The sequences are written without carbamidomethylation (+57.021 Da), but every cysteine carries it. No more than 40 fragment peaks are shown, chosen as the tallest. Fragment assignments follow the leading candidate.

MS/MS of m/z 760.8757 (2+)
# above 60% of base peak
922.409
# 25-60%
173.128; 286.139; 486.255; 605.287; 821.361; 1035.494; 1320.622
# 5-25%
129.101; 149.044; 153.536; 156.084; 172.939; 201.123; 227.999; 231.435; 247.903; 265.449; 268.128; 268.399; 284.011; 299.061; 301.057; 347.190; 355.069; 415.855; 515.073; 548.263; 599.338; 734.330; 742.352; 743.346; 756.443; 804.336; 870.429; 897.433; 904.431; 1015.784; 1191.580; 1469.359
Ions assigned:
- 548.263: y6
- 605.287: y7
- 734.330: y8
- 821.361: y9
- 922.409: y10
- 1035.494: y11
- 1191.580: y12
- 1320.622: y13
- 201.123: b2
- 486.255: b4
- 599.338: b5
- 129.101: y1-H2O
- 804.336: y9-NH3
- 173.128: a2
- 268.128: internal EK(+27.99)-H2O
- 286.139: internal EK(+27.99)
Likeliest peptide: TVEK(+27.99)ITSEGGDGATK
Confidence in the match: 0.90
Could also be: none
Formula: C62H105N17O27
Mass error: +0.2 ppm
Cleavages seen: 8 of 14
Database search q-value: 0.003
From protein: Neurofilament medium polypeptide (NEFM, P07197)
Residues: 857-871
Organism: Homo sapiens
Precursor neutral mass: 1519.737 Da
Residues the ladder does not order: T1-V2, G10-K15

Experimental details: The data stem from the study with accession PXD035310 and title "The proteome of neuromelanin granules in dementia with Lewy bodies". Organism: Homo sapiens. Proteolysis: trypsin. The spectra come from Orbitrap Fusion Lumos, and fragmentation was by HCD.